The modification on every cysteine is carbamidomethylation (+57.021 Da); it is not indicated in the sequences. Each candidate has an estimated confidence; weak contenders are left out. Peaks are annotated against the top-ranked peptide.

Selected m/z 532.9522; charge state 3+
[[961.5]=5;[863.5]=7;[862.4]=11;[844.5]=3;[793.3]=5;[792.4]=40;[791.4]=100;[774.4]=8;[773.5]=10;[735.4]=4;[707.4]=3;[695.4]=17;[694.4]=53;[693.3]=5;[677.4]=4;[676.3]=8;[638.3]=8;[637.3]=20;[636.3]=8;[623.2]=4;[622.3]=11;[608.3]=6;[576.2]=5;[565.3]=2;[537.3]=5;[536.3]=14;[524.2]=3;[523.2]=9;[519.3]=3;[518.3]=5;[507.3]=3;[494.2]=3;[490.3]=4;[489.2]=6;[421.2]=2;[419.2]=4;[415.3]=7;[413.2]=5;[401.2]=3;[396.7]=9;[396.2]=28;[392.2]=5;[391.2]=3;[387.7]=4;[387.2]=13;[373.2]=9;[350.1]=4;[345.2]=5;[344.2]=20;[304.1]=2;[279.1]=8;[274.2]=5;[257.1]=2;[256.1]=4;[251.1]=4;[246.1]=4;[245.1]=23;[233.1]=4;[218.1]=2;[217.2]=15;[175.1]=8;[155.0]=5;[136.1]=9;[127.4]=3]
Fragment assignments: Y immonium = 136.1, y1 = 175.1, b4^2 = 245.1, a2 = 251.1, y2-H2O = 256.1, y2 = 274.2, b2 = 279.1, y3 = 373.2, y7-H2O^2 = 387.2, b3 = 392.2, y7^2 = 396.2, b4 = 489.2, y4-H2O = 518.3, y4 = 536.3, y4 iso1 = 537.3, a5 = 608.3, b5 = 636.3, y5 = 637.3, y5 iso1 = 638.3, y6-H2O = 676.3, y6 = 694.4, y6 iso1 = 695.4, a6 = 707.4, b6 = 735.4, y7 = 791.4, y7 iso1 = 792.4, y8-H2O = 844.5, y8 = 862.4, y8 iso1 = 863.5, y9 = 961.5
Possible sequences:
1. YDIPFVAPGTYVVR [99%]
Modified residues: none | Molecular formula: C77H113N17O20 | Error: -0.0 ppm | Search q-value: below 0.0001 | Protein: Cna B-type (Tery_3498, Q10YT6) | Position in protein: 1248-1261 | Measured neutral mass: 1595.835 Da | Residues the ladder does not order: Y1-D2

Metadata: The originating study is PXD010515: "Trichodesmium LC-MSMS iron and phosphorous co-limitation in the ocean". Sample: Trichodesmium erythraeum IMS101. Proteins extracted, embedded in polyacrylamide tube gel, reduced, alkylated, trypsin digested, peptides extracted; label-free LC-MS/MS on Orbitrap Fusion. Conditions of this sample: strain: IMS101. Proteins were digested with trypsin. For these measurements the instrument was Orbitrap Fusion. MS2 resolution: low (0.5 m/z tolerance).